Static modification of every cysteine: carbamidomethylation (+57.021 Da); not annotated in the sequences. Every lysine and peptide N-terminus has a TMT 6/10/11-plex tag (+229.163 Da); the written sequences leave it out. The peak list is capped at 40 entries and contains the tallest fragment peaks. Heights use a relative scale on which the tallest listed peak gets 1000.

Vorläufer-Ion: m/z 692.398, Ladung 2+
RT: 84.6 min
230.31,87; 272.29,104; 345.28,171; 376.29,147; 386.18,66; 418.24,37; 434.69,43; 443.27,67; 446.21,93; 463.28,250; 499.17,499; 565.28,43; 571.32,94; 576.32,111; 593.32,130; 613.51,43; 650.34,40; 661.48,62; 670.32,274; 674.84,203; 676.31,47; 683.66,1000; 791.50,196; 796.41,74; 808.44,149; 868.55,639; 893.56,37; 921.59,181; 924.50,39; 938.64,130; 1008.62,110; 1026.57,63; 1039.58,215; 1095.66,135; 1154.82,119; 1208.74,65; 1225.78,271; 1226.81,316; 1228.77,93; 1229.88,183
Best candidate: DTFTNLSK - 99%
Modifications: only the fixed ones; Chemical formula: C56[13C]8H104N12[15N]2O19; Calculated mass: 1382.7811 Da; Intensity explained: 46%; Backbone bonds with an ion: 6 of 7; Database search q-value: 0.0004; Measured neutral mass: 1382.781 Da; Stretches of unproven order: T4-N5
Matched peaks:
683.66	precursor-H2O++
463.28	y2
1039.58	y7
791.50	y5
921.59	b6
345.28	b1
808.44	b5
376.29	y1
938.64	y6
593.32	b3
576.32	y3
1008.62	b7
446.21	b2
676.31	b4-H2O
565.28	a3
418.24	a2
893.56	a6

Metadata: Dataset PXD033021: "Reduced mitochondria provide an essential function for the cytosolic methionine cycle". Sampled organism(s): Paratrimastix pyriformis. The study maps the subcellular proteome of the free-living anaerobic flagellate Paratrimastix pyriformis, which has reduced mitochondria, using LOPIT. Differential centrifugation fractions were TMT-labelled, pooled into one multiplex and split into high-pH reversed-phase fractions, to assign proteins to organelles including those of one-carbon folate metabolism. The sample: material: cells; tmt channels: differential centrifugation subcellular fractions (LOPIT). Protease for the digest: trypsin. Fragmentation by CID; spectra measured on Orbitrap Fusion. Fragment tolerance: 0.5 m/z.